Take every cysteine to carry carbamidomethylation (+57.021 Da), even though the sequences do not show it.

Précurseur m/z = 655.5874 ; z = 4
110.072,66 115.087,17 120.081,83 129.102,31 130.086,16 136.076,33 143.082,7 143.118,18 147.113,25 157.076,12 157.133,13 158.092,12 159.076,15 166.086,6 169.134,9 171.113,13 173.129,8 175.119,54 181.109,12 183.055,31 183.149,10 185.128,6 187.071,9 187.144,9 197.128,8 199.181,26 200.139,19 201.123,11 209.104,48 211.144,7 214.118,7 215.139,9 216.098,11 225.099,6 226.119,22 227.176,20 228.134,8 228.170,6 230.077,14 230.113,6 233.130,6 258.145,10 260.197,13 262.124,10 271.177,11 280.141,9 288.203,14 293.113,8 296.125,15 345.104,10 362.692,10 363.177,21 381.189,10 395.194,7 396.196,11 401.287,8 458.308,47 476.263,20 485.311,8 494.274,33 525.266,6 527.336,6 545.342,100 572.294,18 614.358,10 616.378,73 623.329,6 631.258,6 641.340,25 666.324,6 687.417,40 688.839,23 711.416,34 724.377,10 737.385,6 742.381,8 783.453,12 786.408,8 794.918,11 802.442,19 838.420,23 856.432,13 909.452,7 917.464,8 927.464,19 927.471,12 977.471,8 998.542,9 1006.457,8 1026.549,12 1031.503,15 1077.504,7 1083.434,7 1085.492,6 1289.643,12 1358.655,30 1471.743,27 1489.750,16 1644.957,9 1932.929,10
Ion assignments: 110.07 H immonium | 115.09 internal AA-CO | 120.08 F immonium | 143.08 internal AA | 143.12 internal GI-CO | 158.09 y1-NH3 | 159.08 internal AS | 171.11 internal GI | 173.13 internal SI-CO | 175.12 y1 | 181.11 a2 | 187.07 internal DA | 187.14 internal TI-CO | 197.13 internal TI-H2O | 199.18 internal IL-CO | 201.12 internal SI | 209.10 b2 | 214.12 internal VN | 215.14 internal TI | 216.10 internal TN | 225.10 internal HS | 226.12 internal PQ | 227.18 internal IL | 230.08 internal ND | 230.11 internal AAS | 258.15 internal SGI | 271.18 y2-NH3 | 280.14 b3 | 288.20 y2 | 345.10 internal NDD | 362.69 b7-H2O^2 | 363.18 b4-H2O | 381.19 b4 | 401.29 y3 | 458.31 y4 | 476.26 b5-H2O | 494.27 b5 | 527.34 y5-H2O | 545.34 y5 | 616.38 y6 | 623.33 b6-H2O | 641.34 b6 | 687.42 y7 | 688.84 b13^2 | 724.38 b7-H2O | 742.38 b7 | 786.41 b15-NH3^2 | 794.92 b15^2 | 802.44 y8 | 838.42 b8-H2O | 856.43 b8 | 909.45 b17^2 | 917.46 y9 | 927.47 b9 | 1031.50 y10 | 1289.64 b12 | 1358.66 b13-H2O | 1471.74 b14-H2O | 1489.75 b14 | 1932.93 b18
Candidate sequences: {"HAATIFTNAPQHSIVNDDAASGILR": "99%"}
Modifications: none; Calculated mass: 2618.3201 Da; Mass error: +0.1 ppm; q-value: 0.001; Neutral mass: 2618.320 Da

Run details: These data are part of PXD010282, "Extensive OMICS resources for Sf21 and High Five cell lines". Organisms in this study: Spodoptera frugiperda and Trichoplusia ni. Sample details: strain: Sf21; material: cells; extract: tryptic peptides, high pH reversed-phase prefractionated; method: MaxQuant Andromeda peak list, HCD FTMS. The digestion used trypsin. Fragments with a clear isotope pattern were recalculated as singly charged ions.